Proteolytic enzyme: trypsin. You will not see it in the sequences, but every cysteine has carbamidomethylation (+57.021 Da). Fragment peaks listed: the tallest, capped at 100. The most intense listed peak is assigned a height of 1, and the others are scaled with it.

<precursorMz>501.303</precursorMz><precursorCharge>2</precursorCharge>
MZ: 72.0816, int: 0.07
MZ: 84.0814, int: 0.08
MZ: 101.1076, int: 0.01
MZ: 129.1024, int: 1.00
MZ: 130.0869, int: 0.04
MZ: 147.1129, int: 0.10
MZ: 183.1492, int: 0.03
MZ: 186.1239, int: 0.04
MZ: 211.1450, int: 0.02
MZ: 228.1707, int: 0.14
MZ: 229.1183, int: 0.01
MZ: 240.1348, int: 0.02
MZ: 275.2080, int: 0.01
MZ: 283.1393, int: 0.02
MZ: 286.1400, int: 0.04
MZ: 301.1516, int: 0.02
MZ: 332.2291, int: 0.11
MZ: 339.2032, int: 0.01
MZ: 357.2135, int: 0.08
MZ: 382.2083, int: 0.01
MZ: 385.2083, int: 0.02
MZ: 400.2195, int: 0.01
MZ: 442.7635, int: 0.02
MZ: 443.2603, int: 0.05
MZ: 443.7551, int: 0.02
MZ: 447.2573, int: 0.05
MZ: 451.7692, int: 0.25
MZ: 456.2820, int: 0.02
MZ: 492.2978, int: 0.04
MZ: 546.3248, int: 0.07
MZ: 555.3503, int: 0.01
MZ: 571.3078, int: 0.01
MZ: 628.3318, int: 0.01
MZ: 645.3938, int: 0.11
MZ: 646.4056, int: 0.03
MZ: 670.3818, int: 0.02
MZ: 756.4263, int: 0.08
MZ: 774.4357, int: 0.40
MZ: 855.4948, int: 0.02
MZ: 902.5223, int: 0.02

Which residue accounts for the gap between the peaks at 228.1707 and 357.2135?
The gap comes to 129.0428. The residue that fits is glutamate (E), residue mass 129.0426.

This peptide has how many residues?
It contains 9 residues.

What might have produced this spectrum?
VKEVVDGKK (99%)

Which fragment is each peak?
147.1129: y1 | 275.2080: y2 | 332.2291: y3 | 447.2573: y4 | 546.3248: y5 | 645.3938: y6 | 774.4357: y7 | 451.7692: y8^2+ | 228.1707: b2 | 357.2135: b3 | 456.2820: b4 | 555.3503: b5 | 670.3818: b6 | 855.4948: b8 | 129.1024: y1-H2O | 130.0869: y1-NH3 | 756.4263: y7-H2O | 442.7635: y8-H2O^2+ | 443.2603: y8-NH3^2+ | 211.1450: b2-NH3 | 339.2032: b3-H2O | 492.2978: precursor-H2O^2+ | 186.1239: int GK | 229.1183: int EV | 301.1516: int DGK | 400.2195: int VDGK | 72.0816: imm V | 84.0814: imm K-NH3 | 101.1076: imm K